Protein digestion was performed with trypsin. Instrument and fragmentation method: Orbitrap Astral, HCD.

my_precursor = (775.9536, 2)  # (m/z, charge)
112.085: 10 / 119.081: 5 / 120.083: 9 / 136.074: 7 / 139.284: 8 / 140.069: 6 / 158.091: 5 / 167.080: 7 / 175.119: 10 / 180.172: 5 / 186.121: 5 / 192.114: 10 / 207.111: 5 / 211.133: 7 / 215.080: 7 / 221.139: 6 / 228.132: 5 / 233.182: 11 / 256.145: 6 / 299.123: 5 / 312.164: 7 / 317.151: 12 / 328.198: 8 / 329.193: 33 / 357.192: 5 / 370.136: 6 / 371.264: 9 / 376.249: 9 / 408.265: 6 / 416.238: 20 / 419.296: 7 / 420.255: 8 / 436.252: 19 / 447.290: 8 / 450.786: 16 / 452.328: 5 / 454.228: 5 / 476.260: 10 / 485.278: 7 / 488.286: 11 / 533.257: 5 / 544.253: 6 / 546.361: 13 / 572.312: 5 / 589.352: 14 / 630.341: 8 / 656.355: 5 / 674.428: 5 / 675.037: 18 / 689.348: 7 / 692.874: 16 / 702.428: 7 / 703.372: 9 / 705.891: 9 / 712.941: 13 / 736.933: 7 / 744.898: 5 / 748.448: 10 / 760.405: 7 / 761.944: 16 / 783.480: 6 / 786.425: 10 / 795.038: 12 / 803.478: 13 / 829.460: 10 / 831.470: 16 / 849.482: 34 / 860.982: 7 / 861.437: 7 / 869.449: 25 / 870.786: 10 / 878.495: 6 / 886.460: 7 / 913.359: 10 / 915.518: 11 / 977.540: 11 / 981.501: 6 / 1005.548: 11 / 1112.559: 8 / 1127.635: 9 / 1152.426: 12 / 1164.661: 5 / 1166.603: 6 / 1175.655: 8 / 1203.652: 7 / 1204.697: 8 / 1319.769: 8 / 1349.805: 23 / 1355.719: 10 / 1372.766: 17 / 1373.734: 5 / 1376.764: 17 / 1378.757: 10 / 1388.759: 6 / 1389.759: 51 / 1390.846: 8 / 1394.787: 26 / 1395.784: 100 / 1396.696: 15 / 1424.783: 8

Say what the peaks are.
y1 = 175.119; y3 = 329.193; y4 = 476.260; y5 = 589.352; y6 = 702.428; y7 = 803.478; y9 = 1005.548; y11 = 1175.655; b1 = 376.249; b2 = 447.290; b3 = 546.361; b6 = 849.482; b10 = 1319.769; y1-NH3 = 158.091; y3-NH3 = 312.164; y5-NH3 = 572.312; b6-H2O = 831.470; b9-H2O = 1204.697; a2 = 419.296; immonium F = 120.083

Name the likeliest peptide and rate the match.
(tmtpro)-AAVMATLLFPGR
Certainty: 99%
Competing matches: -

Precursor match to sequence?
The deviation from the calculated m/z of 775.9560 is -3.1 ppm.

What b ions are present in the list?
b1, b2, b3, b6 and b10.

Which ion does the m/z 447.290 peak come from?
The peak at m/z 447.290 belongs to b2, i.e. the first 2 residues (AA), charge 1+.

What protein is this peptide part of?
Methylthioribulose-1-phosphate dehydratase (APIP, Q96GX9), residues 120 to 131.